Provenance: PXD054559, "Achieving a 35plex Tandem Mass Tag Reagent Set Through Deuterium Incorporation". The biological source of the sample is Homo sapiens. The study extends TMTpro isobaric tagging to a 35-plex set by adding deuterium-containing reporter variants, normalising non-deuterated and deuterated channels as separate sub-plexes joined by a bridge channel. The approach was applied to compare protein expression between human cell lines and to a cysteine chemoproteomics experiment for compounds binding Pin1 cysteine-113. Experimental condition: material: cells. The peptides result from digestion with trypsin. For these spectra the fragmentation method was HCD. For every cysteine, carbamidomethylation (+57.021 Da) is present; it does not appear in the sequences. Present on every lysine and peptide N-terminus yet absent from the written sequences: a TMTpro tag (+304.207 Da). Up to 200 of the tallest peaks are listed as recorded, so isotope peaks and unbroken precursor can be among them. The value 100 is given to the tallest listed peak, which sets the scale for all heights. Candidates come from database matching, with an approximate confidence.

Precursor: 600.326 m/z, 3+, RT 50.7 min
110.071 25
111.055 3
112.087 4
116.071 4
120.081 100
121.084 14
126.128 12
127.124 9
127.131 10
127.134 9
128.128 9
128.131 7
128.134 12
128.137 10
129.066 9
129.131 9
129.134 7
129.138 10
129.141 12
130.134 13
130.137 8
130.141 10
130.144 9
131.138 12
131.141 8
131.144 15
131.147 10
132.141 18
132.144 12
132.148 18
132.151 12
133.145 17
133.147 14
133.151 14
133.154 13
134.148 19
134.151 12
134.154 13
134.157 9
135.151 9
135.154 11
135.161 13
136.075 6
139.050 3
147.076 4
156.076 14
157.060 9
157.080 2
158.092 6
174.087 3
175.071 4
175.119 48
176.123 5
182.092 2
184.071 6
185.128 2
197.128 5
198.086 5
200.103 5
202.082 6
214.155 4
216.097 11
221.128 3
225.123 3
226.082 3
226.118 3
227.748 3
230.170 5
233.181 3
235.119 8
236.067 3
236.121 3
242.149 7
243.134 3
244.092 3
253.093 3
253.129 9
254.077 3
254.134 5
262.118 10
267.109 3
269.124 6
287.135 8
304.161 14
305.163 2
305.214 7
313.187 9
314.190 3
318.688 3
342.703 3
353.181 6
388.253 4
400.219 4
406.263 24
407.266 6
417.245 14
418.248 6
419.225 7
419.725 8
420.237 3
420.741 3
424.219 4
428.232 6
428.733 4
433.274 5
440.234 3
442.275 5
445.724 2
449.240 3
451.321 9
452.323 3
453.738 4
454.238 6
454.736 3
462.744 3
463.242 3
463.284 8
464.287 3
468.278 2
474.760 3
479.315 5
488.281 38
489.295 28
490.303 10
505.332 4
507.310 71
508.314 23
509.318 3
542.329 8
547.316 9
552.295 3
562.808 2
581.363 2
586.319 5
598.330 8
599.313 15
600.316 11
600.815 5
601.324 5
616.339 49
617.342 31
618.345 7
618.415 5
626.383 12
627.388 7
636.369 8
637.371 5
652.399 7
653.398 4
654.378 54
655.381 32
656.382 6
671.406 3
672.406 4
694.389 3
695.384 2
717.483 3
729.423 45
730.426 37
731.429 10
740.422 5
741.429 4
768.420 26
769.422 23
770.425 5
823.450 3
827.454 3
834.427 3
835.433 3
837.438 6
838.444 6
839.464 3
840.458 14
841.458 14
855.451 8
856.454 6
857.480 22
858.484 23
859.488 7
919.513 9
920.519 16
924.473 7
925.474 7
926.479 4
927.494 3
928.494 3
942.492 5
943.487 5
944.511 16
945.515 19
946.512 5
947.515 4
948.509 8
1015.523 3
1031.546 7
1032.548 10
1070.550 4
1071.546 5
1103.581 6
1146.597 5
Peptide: TTFNSSQLQALER
Confidence: confident
Modified residues: only the fixed ones
Share of listed intensity explained: 77%
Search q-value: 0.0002
Neutral mass: 1797.956 Da
Order taken from the database: none
Peak labels:
112.087	immonium R-NH3
120.081	immonium F
121.084	immonium F iso1
126.128	tag reporter
127.124	tag reporter
127.131	tag reporter
127.134	tag reporter
128.128	tag reporter
128.131	tag reporter
128.134	tag reporter
128.137	tag reporter
129.131	tag reporter
129.134	tag reporter
129.138	tag reporter
129.141	tag reporter
130.134	tag reporter
130.137	tag reporter
130.141	tag reporter
130.144	tag reporter
131.138	tag reporter
131.141	tag reporter
131.144	tag reporter
131.147	tag reporter
132.141	tag reporter
132.144	tag reporter
132.148	tag reporter
132.151	tag reporter
133.145	tag reporter
133.147	tag reporter
133.151	tag reporter
133.154	tag reporter
134.148	tag reporter
134.151	tag reporter
134.154	tag reporter
134.157	tag reporter
135.151	tag reporter
135.154	tag reporter
135.161	tag reporter
147.076	internal SS-CO
157.060	internal SS-H2O
158.092	y1-NH3
174.087	internal NS-CO
175.071	internal SS
175.119	y1
176.123	y1 iso1
184.071	internal NS-H2O
185.128	internal AL
198.086	internal SQ-H2O
200.103	internal QA
202.082	internal NS
214.155	internal QL-CO
216.097	internal SQ
225.123	internal LE-H2O
242.149	internal QL
243.134	internal LE
262.118	internal FN
287.135	y2-NH3
304.161	y2
305.163	y2 iso1
305.214	cleaved tag
313.187	internal LQA
314.190	internal LQA iso1
400.219	y3-NH3
406.263	b1
407.266	b1 iso1
417.245	y3
418.248	y3 iso1
420.237	y7-H2O 2+
420.741	y7-H2O 2+ iso1
479.315	a2
488.281	y4
489.295	b2-H2O
490.303	b2-H2O iso1
507.310	b2
508.314	b2 iso1
509.318	b2 iso2
598.330	y5-H2O
616.339	y5
617.342	y5 iso1
618.345	y5 iso2
626.383	a3
627.388	a3 iso1
636.369	b3-H2O
637.371	b3-H2O iso1
654.378	b3
655.381	b3 iso1
656.382	b3 iso2
729.423	y6
730.426	y6 iso1
731.429	y6 iso2
740.422	a4
741.429	a4 iso1
768.420	b4
769.422	b4 iso1
770.425	b4 iso2
827.454	a5
837.438	b5-H2O
838.444	b5-H2O iso1
839.464	y7-H2O
840.458	y7-NH3
841.458	y7-NH3 iso1
855.451	b5
856.454	b5 iso1
857.480	y7
858.484	y7 iso1
859.488	y7 iso2
924.473	b6-H2O
925.474	b6-H2O iso1
926.479	b6-H2O iso2
942.492	b6
943.487	b6 iso1
944.511	y8
1031.546	y9
1070.550	b7
1071.546	b7 iso1